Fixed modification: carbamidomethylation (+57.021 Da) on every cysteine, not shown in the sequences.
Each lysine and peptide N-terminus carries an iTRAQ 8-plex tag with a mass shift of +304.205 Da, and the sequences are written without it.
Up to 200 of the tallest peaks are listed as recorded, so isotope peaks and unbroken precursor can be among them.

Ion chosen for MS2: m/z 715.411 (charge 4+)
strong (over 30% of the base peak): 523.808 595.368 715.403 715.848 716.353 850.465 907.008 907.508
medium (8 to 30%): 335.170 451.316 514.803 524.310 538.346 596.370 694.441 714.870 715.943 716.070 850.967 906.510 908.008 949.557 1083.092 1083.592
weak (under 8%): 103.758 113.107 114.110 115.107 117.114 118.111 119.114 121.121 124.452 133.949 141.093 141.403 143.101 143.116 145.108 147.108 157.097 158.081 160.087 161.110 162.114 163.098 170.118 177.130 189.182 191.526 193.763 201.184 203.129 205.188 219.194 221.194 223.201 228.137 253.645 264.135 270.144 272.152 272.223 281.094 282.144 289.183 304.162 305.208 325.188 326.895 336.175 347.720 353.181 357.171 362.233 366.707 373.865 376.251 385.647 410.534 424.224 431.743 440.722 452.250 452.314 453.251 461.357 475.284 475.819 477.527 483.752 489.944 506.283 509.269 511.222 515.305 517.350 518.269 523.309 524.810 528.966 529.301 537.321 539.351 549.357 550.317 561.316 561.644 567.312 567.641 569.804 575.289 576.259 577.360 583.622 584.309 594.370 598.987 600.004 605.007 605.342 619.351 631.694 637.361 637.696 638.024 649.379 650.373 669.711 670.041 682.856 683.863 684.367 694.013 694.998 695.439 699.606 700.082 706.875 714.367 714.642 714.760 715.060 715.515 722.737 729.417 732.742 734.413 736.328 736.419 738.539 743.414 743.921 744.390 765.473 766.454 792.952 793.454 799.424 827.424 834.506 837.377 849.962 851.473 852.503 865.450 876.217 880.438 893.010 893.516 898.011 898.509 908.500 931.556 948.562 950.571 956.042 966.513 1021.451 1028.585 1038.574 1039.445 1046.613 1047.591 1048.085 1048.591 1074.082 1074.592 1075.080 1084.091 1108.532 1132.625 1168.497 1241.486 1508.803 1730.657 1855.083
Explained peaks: 907.008 b12^2 | 907.508 b12^2 13C | 715.403 parent^4 | 595.368 y3 | 523.808 y8^2 | 850.465 b11^2 | 908.008 b12^2 13C2 | 850.967 b11^2 13C | 524.310 y8^2 13C | 949.557 y7 | 1083.592 b16^2 13C | 451.316 y1 | 538.346 y2 | 514.803 y8-18^2 | 694.441 y4 | 1083.092 b16^2 | 596.370 y3 13C | 353.181 int PPSA | 743.414 b9^2 | 851.473 b11^2 13C2 | 792.952 b10^2 | 1046.613 y8 | 282.144 int PPS | 1074.082 b16-18^2 | 649.379 b4 | 452.250 int PPSAV | 1074.592 b16-18^2 13C | 121.121 reporter | 852.503 y6 | 264.135 int PPS-18 | 865.450 b6 | 765.473 y5 | 550.317 b3 | 1084.091 b16^2 13C2 | 577.360 y3-18 | 793.454 b10^2 13C | 118.111 reporter | 524.810 y8^2 13C2 | 117.114 reporter | 515.305 y8-18^2 13C | 119.114 reporter | 743.921 b9^2 13C | 347.720 y4^2 | 1038.574 b15-18^2 | 539.351 y2 13C | 509.269 int PPSAVG | 115.107 reporter | 157.097 int VG | 114.110 reporter | 931.556 y7-18 | 898.011 b12-18^2 | 113.107 reporter | 475.284 y7^2 | 695.439 y4 13C | 734.413 b9-18^2 | 736.419 b5 | 898.509 b12-18^2 13C | 1132.625 b17^2 | 1028.585 y8-18 | 289.183 y3-18^2 | 453.251 int PPSAV 13C
Interpretation: SSAVSETSKVDLPPSAVGSK (99%)
Modifications: only the fixed ones
Monoisotopic mass: 2857.6165 Da
Protein match: Uncharacterized protein (PTTT1_LOCUS47399, A0A8J9SF99)
Residues: 280-299
Organism: Phaeodactylum tricornutum
Precursor neutral mass: 2857.615 Da

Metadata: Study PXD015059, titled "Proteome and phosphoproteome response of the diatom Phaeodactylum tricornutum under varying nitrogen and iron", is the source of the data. Sample: Phaeodactylum tricornutum. Recorded for this sample: material: cells. Digest: trypsin. Acquisition was done on LTQ Orbitrap Velos.